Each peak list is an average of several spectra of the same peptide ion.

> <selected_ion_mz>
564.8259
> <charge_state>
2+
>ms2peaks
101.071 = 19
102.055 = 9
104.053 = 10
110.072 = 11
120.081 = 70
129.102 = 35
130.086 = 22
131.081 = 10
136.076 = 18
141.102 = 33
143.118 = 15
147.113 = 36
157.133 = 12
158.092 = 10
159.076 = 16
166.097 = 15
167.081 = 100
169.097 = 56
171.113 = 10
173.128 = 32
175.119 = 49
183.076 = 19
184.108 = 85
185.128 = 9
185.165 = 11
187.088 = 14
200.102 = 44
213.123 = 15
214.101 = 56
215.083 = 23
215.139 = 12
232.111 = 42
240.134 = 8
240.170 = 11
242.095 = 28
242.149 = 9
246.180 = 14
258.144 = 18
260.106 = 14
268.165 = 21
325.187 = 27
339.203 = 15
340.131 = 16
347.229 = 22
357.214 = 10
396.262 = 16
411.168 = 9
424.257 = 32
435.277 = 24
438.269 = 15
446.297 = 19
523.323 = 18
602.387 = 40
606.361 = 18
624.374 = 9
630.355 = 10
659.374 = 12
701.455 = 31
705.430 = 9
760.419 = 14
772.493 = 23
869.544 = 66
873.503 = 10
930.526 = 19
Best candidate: QMPAVGVVTVK (confident)
Mods: none
Theoretical neutral mass: 1127.6373 Da
Matched intensity: 38%
Backbone bonds with an ion: 8 of 10
From protein: Multidrug efflux pump subunit AcrA (acrA, P0AE06)
Fragment ions: y1 147.11, y2 246.18, y3 347.23, y4 446.30, y6 602.39, y7 701.46, y8 772.49, y9 869.54, y9^2 435.28, b2 260.11, y1-18 129.10, y1-17 130.09, b2-18 242.10, b3-17 340.13, b4-17 411.17, a1 101.07, a2 232.11, internal PAV 268.17, internal PAVG 325.19, internal GVVT 357.21, internal PAVGV 424.26, internal PAVGVV 523.32, M immonium 104.05

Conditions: Organism: Escherichia coli. How were the ions fragmented? By HCD.